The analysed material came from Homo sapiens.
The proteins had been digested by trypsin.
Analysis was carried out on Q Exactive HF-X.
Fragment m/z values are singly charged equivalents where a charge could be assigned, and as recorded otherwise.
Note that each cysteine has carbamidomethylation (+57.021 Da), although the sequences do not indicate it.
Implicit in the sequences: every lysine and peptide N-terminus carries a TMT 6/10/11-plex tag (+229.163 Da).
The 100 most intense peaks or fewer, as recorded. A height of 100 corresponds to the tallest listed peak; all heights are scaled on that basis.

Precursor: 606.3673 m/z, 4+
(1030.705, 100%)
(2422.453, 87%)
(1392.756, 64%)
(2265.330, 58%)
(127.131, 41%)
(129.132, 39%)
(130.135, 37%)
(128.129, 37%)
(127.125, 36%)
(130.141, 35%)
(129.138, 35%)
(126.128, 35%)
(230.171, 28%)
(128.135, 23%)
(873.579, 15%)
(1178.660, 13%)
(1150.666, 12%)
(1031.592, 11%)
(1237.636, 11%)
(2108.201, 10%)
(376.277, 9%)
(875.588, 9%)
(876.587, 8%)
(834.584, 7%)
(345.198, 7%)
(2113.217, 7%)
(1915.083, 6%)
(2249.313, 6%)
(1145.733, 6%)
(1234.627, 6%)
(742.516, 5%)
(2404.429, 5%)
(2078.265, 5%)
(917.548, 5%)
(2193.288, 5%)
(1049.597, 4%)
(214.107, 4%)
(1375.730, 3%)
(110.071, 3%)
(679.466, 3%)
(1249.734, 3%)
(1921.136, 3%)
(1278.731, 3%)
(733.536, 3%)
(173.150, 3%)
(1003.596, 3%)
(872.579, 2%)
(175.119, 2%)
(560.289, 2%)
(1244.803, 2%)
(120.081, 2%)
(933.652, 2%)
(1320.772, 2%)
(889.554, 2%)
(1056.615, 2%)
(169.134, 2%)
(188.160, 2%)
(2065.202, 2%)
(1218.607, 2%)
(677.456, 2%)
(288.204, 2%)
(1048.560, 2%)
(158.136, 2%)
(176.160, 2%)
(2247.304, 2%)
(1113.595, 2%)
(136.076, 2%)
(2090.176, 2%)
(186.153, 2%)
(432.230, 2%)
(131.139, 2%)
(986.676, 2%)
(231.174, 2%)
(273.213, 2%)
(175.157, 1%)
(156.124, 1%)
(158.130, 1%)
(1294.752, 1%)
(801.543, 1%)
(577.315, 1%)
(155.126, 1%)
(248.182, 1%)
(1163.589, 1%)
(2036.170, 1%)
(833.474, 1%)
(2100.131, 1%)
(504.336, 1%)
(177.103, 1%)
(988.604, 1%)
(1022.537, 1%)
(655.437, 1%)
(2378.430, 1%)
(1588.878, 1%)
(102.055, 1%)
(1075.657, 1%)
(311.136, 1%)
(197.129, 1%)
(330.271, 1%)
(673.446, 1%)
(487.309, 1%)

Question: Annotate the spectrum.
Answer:
120.081: immonium F
126.128: reporter
127.125: reporter
127.131: reporter
128.129: reporter
128.135: reporter
129.132: reporter
129.138: reporter
130.135: reporter
130.141: reporter
131.139: reporter
169.134: internal PV-CO
197.129: internal PV
230.171: whole tag
231.174: whole tag 13C
345.198: b1
376.277: y1
432.230: b2
560.289: b3
655.437: internal PVTK
733.536: y2
834.584: y3
889.554: a4
917.548: b4
933.652: y4
1003.596: a5
1030.705: y5
1031.592: b5
1145.733: y6
1150.666: a6
1178.660: b6
1244.803: y7
1375.730: b8-NH3
1392.756: b8
1588.878: b10
2078.265: y12
2422.453: precursor

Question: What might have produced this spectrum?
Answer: DSQKNFVDPVTKK
Confidence in the match: secure

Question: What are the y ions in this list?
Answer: y1, y2, y3, y4, y5, y6, y7 and y12.

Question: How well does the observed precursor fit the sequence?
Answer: Theory gives m/z 606.3673; the error is then -0.1 ppm.

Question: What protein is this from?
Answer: Desmoplakin (DSP, P15924), residues 2167 to 2179.